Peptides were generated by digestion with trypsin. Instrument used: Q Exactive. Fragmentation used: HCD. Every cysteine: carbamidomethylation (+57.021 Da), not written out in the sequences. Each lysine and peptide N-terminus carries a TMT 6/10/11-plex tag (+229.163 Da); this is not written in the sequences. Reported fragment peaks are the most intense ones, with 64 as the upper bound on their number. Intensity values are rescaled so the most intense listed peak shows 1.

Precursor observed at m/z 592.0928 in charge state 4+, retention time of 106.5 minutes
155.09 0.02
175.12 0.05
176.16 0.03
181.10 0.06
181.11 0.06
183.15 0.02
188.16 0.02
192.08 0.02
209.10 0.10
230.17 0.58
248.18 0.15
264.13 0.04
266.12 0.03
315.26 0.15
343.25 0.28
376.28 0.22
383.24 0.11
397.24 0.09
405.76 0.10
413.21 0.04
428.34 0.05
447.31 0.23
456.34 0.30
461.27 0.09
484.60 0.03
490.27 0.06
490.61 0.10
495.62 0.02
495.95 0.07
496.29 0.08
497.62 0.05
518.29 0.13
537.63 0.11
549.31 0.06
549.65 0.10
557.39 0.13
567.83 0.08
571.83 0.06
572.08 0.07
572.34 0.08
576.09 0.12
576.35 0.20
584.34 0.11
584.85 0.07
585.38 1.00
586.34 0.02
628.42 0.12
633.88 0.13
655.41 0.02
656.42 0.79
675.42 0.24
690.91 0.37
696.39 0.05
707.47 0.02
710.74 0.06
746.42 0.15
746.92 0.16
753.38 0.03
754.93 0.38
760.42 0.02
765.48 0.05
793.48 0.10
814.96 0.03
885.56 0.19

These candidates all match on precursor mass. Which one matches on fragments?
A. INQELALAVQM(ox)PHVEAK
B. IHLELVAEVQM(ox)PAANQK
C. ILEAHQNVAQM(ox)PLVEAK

C (ILEAHQNVAQM(ox)PLVEAK).

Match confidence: 90%
Peak labels: b3 585.38 | b4 656.42 | cleaved tag 230.17 | b2 456.34 | b1 343.25 | y4 675.42 | y2 447.31 | y1 376.28 | y3 576.35 | y6 885.56 | a1 315.26 | a3 557.39 | b7^2 518.29 | p-CH4SO^4 576.09 | a4 628.42 | internal AH 209.10 | b5 793.48 | b5^2 397.24 | b6^2 461.27 | b8^2 567.83 | internal AH-CO 181.11 | a2 428.34 | a5 765.48 | internal QNVA 413.21 | internal HQ 266.12